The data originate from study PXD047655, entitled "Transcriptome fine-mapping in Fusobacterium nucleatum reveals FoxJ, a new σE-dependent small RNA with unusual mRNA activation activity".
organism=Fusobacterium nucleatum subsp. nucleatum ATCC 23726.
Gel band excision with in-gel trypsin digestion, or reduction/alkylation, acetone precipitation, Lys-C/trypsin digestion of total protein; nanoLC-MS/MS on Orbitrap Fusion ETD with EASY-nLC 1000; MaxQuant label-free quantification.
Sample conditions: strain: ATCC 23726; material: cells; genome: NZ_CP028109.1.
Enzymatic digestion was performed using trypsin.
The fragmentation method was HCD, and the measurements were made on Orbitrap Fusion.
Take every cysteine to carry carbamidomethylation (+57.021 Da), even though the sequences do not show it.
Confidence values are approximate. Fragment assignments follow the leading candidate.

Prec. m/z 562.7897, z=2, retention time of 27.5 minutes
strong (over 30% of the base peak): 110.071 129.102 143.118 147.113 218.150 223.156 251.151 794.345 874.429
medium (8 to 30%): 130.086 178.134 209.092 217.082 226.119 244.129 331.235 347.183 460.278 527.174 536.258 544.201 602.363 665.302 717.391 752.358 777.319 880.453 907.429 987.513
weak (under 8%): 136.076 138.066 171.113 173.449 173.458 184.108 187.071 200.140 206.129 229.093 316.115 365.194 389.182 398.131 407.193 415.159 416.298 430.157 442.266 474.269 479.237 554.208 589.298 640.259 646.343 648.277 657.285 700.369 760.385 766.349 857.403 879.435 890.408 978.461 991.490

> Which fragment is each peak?
147.113 y(1)
218.150 y(2)
331.235 y(3)
460.278 y(4)
646.343 y(6)
760.385 y(7)
874.429 y(8)
987.513 y(9)
251.151 b(2)
365.194 b(3)
479.237 b(4)
536.258 b(5)
665.302 b(6)
794.345 b(7)
907.429 b(8)
978.461 b(9)
129.102 y(1)-H2O
130.086 y(1)-NH3
200.140 y(2)-H2O
442.266 y(4)-H2O
857.403 y(8)-NH3
347.183 b(3)-H2O
648.277 b(6)-NH3
777.319 b(7)-NH3
890.408 b(8)-NH3
223.156 a(2)
766.349 a(7)
879.435 a(8)
187.071 int GE
229.093 int NN
316.115 int GEE
415.159 int NNGE
430.157 int NGEE
110.071 immonium H

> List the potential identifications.
HINNGEEIAK 0.99

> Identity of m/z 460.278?
m/z: 460.278 | Ion: y(4) | Description: the last 4 residues (EIAK), charge 1+